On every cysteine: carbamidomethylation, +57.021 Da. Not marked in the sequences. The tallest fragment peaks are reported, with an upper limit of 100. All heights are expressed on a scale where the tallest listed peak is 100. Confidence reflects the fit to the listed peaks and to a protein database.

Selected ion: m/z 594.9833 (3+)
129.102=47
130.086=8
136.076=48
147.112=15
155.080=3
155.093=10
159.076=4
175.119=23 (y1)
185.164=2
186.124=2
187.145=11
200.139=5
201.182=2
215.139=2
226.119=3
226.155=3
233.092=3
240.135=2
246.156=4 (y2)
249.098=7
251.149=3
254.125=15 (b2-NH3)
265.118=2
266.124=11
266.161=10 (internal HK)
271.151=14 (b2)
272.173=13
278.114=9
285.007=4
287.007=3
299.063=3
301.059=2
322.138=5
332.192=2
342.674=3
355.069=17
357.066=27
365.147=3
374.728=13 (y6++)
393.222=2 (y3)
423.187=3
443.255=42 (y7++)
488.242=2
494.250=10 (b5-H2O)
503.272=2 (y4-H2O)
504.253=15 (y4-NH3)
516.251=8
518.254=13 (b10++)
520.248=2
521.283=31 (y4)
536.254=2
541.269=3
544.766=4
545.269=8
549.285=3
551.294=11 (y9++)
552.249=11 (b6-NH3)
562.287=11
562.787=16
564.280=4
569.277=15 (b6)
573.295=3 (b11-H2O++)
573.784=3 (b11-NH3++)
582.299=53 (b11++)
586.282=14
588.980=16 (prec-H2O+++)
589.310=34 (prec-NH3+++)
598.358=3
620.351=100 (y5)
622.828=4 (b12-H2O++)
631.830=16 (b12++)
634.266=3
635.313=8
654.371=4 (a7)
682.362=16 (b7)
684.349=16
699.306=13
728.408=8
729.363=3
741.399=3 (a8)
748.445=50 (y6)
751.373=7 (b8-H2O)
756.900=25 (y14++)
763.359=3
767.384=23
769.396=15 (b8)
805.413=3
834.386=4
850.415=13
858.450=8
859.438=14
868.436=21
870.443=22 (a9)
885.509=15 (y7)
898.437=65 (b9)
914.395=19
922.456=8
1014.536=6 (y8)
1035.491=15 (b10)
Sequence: NRPSGGISEHKVQFAR (prob. 99%)
Elemental formula: C76H123N27O23
Precursor error: -0.2 ppm
Matched intensity: 57%
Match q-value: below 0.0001
Residues the ladder does not order: N1-R2, P3-G6
Likely co-fragmented peptide: TGYTFANCKK/2 at m/z 595.29, with y1 (147.11); b2 (159.08); b3 (322.14); b4 (423.19); y4 (549.29); y6 (767.38); y7 (868.44)

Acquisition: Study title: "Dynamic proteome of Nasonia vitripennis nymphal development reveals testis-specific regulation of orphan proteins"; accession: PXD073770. The material is from Nasonia vitripennis. The proteins underwent trypsin digestion. Instrument used: Q Exactive HF.